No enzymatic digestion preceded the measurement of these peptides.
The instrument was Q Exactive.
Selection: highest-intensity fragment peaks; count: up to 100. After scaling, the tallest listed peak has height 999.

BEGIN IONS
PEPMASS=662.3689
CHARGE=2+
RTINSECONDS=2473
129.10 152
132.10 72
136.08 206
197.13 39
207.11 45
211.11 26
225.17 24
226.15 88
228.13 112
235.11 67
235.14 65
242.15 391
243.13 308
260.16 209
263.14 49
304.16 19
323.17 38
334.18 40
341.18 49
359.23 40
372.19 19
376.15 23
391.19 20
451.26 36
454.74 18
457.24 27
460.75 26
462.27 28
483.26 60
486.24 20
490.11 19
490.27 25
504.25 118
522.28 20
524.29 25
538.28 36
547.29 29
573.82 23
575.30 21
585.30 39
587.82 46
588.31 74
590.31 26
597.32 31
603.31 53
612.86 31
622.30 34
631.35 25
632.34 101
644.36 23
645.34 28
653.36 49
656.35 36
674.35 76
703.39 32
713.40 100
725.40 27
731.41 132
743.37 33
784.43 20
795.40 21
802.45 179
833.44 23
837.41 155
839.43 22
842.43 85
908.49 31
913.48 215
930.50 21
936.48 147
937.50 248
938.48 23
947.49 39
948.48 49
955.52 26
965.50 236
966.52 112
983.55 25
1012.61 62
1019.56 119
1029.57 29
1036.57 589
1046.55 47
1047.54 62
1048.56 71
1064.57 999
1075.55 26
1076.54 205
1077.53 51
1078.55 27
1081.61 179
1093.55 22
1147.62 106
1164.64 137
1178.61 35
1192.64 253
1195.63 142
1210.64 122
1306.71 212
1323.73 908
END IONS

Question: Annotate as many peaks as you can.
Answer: y1 (132.10), y2 (260.16), y3 (359.23), y4 (522.28), y8 (983.55), y10 (1195.63), b2 (226.15), b3 (341.18), b4 (504.25), b5 (632.34), b6 (731.41), b7 (802.45), b8 (965.50), b8^2+ (483.26), b9 (1064.57), b10 (1192.64), y2-H2O (242.15), y2-NH3 (243.13), y8-NH3 (966.52), y10-NH3 (1178.61), b3-H2O (323.17), b4-H2O (486.24), b6-H2O (713.40), b7-H2O (784.43), b8-H2O (947.49), b8-NH3 (948.48), b9-H2O (1046.55), b9-NH3 (1047.54), b10-H2O^2+ (587.82), b10-NH3^2+ (588.31), a10 (1164.64), prec-H2O^2+ (653.36), prec (1323.73), internal-AY-CO (207.11), internal-VQ (228.13), internal-AY (235.11), internal-YV-CO (235.14), internal-YV (263.14), internal-VAY (334.18), internal-PDY (376.15), internal-YVQ (391.19), internal-YKVA (462.27), internal-PDYKV (603.31), internal-PDYKVA (674.35), Imm-Y (136.08)

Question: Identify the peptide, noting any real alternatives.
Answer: KPDYKVAYVQL, 99%

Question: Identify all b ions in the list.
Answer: b2, b3, b4, b5, b6, b7, b8, b9 and b10.